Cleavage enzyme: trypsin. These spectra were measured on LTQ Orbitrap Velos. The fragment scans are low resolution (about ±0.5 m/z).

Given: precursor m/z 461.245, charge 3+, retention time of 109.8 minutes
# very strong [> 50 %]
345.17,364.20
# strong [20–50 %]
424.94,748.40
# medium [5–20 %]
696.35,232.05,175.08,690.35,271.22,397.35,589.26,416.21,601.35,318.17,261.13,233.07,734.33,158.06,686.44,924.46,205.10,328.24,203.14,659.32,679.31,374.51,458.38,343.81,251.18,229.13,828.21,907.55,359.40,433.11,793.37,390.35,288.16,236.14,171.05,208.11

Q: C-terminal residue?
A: Arginine (R).

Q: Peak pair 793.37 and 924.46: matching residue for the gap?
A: The distance between the peaks is 131.09, which fits the residue mass of methionine (M), 131.04.

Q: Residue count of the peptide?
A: Length: 12 residues.

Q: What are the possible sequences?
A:
#1 ALHEMNPMLGLR (prob. 99%)

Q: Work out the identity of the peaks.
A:
158.06 y1-NH3
175.08 y1
271.22 y2-NH3
288.16 y2
328.24 y3-NH3
343.81 y6^2+
345.17 y3
397.35 b7^2+
458.38 y4
589.26 y5
679.31 b6-NH3
686.44 y6
696.35 b6
793.37 b7
924.46 b8

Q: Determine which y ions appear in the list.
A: y1, y2, y3, y4, y5 and y6.

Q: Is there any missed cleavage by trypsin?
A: None.

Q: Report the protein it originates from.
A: Pyruvate, phosphate dikinase (LDBPK_111000, E9BAT8), residues 680 to 691; it is shared, with other genes numbering 3.